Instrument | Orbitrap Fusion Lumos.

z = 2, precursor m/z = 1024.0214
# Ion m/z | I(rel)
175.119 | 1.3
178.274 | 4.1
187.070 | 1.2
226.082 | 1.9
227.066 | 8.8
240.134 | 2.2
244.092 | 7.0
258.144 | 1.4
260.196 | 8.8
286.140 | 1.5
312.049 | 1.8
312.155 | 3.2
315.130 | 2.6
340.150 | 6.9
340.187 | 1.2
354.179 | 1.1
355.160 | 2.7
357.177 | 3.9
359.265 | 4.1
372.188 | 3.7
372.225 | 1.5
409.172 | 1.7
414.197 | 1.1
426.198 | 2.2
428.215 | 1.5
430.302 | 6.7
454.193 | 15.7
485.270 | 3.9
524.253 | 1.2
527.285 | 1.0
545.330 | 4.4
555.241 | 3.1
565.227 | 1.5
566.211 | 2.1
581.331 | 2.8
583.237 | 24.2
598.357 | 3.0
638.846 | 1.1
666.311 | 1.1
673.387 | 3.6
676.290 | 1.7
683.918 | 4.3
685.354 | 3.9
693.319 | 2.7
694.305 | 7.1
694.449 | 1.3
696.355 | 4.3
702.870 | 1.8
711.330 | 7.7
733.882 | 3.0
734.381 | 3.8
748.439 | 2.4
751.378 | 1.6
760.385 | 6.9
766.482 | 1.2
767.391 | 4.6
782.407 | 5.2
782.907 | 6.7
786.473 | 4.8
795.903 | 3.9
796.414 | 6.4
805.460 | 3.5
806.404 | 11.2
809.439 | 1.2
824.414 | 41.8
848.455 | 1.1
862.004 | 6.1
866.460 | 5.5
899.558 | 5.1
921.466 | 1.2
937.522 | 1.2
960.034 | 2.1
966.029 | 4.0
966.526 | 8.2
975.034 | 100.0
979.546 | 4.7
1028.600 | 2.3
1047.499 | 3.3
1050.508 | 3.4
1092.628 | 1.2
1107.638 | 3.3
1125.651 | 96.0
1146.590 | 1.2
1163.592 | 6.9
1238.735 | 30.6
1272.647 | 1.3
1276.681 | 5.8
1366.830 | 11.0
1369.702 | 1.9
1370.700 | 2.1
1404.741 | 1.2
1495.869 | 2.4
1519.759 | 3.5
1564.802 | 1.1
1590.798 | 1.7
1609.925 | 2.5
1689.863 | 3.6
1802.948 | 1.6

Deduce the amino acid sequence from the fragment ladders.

The precursor ion (m/z 1024.0214, charge 2+) has a neutral mass of 2046.028 Da.

Start at 19.018 (water plus a proton) and follow the y series from the C-terminus:
y2 260.196: +241.178 = perhaps K + L/I (order unknown)
y3 359.265: +99.069 = V
y4 430.302: +71.037 = A
y5 545.330: +115.028 = D
y6 673.387: +128.057 = Q
y7 786.473: +113.086 = L/I
y8 899.558: +113.085 = L/I
y9 1028.600: +129.042 = E
y10 1125.651: +97.051 = P
y11 1238.735: +113.084 = L/I
y12 1366.830: +128.095 = K
y13 1495.869: +129.039 = E
y14 1609.925: +114.056 = N
From the last y ion to the whole peptide (MH+): 437.11 = a stretch of undetermined residues

What the steps support is <gap 437.11>NEKLPELLQDAV<gap 241.178>; they leave the rest open. Leu and Ile weigh the same, so both are written L.

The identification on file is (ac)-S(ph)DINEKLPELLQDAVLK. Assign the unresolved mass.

(ac)-S(ph)DI accounts for the 437.11 gap (calc. 437.120).
LK accounts for the 241.178 gap (calc. 241.179).
The whole peptide comes to 2046.029 Da, against 2046.028 measured.

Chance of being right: 99%
Ions assigned:
int. DA 187.07
int. NE-18 226.08
b2-98 227.07
int. EK-18 240.13
int. NE 244.09
int. EK 258.14
y2 260.20
int. DAV 286.14
int. QDA 315.13
b3-98 340.15
int. LPE 340.19
int. NEK-18 354.18
int. INE 357.18
y3 359.27
int. NEK 372.19
int. QDAV 414.20
int. LQDA 428.22
y4 430.30
b4-98 454.19
int. INEK 485.27
y5 545.33
int. PELLQ 581.33
b5-98 583.24
b11-98^2 638.85
y6 673.39
y12^2 683.92
int. PELLQD 696.36
b12-98^2 702.87
b6-98 711.33
y13^2 748.44
b13-98^2 760.39
y7 786.47
b14-98^2 795.90
b14-98^2 iso1 796.41
y14^2 805.46
b7-98 824.41
y15^2 862.00
y8 899.56
b8-98 921.47
p-98^2 975.03
y9 1028.60
b9-98 1050.51
y10-18 1107.64
y10 1125.65
b10-98 1163.59
y11 1238.74
b11-98 1276.68
y12 1366.83
b12-98 1404.74
y13 1495.87
b13-98 1519.76
b14-98 1590.80
y14 1609.93
b15-98 1689.86
b16-98 1802.95